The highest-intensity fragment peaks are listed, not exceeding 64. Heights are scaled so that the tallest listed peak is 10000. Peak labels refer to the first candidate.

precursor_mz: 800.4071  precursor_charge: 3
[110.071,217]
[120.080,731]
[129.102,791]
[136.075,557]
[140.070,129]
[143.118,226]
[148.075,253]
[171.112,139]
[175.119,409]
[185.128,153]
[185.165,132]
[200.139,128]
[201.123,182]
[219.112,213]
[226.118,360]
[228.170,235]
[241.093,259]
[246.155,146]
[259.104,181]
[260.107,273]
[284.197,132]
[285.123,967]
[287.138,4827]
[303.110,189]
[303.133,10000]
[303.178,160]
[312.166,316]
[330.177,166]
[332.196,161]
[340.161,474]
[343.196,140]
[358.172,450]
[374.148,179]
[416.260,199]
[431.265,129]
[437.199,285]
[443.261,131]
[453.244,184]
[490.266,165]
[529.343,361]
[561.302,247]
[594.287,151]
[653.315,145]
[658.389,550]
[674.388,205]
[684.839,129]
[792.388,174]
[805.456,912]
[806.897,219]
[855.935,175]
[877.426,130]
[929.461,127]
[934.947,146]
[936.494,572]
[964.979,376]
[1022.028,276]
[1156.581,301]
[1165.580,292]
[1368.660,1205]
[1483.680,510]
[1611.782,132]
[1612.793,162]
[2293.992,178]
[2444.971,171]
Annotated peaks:
1368.660: y11
805.456: y6
120.080: imm F
936.494: y7
136.075: imm Y
658.389: y5
1483.680: y12
340.161: b5-H2O
358.172: b5
175.119: y1
964.979: y16++
529.343: y4
1156.581: y9
241.093: b4-H2O
416.260: y3
453.244: b6-H2O
259.104: b4
855.935: y14++
330.177: a5
490.266: int(FVKD)
1612.793: y13 isotope
332.196: int(IAF)
303.178: y2
343.196: int(VKD)
284.197: int(VIA)
1611.782: y13
684.839: y11++
431.265: int(VIAF)
929.461: y15++
Sequences that fit:
#1 GGGSVIAFVKDPDGYMFELIQR (confident, 99%)
Chemical formula: C109H167N27O32S
Error: +0.1 ppm
Share of listed intensity explained: 30%
Backbone bonds with an ion: 16 of 21
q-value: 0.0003
Precursor neutral mass: 2398.199 Da
Order not fixed by the main ion series: G1-S4, P12-D13, G14-Y15

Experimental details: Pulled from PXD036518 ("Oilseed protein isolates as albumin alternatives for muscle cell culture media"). The sample: organism: Brassica napus; material: rapeseed protein isolate; extract: alkaline extraction, acid precipitation, soluble at pH 7.2, ultrafiltration 3 kDa. Digestion protease: trypsin. Fragmentation by HCD; spectra measured on Orbitrap Exploris 480.